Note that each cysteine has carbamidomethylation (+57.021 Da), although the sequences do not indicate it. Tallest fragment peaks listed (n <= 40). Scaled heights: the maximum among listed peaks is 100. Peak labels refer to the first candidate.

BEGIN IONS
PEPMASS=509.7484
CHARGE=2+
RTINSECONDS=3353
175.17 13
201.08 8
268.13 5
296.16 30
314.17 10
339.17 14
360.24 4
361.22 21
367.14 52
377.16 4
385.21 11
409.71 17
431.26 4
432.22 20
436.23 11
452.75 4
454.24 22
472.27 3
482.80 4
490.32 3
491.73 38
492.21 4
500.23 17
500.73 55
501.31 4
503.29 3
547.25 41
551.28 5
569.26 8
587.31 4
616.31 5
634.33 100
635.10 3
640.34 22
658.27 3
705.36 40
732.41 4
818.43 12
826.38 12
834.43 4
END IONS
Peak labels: {"175.17": "y1", "201.08": "b2", "296.16": "b3-H2O", "314.17": "b3", "361.22": "y2", "367.14": "b4-H2O", "385.21": "b4", "409.71": "y7^2", "432.22": "y3", "436.23": "y8-H2O^2", "454.24": "b5-H2O", "472.27": "b5", "500.73": "precursor-H2O^2", "547.25": "y4", "569.26": "b6-H2O", "587.31": "b6", "616.31": "y5-H2O", "634.33": "y5", "640.34": "b7-H2O", "658.27": "b7", "705.36": "y6", "818.43": "y7", "826.38": "b8-H2O"}
Call: EALASDAWR (confidence 99%)
Backbone bonds with an ion: 7 of 8
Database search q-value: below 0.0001
Source protein: MSP domain-containing protein (AB1Y20_013038, A0AB34IKE5)
Protein positions: 206-214
Measured neutral mass: 1017.482 Da
Residues the ladder does not order: E1-A2

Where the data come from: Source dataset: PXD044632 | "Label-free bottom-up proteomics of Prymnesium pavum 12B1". Organism: Prymnesium parvum. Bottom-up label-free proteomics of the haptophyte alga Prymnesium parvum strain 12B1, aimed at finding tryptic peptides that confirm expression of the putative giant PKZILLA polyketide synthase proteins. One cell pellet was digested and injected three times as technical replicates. Experimental condition: strain: 12B1; material: lyophilized cell pellet; extract: tryptic peptides (urea/SDS lysate). Digestion protease: trypsin. Mass spectrometer: Orbitrap Fusion. Fragmentation method: CID. Fragment masses are of low resolution, good to about 0.5 m/z.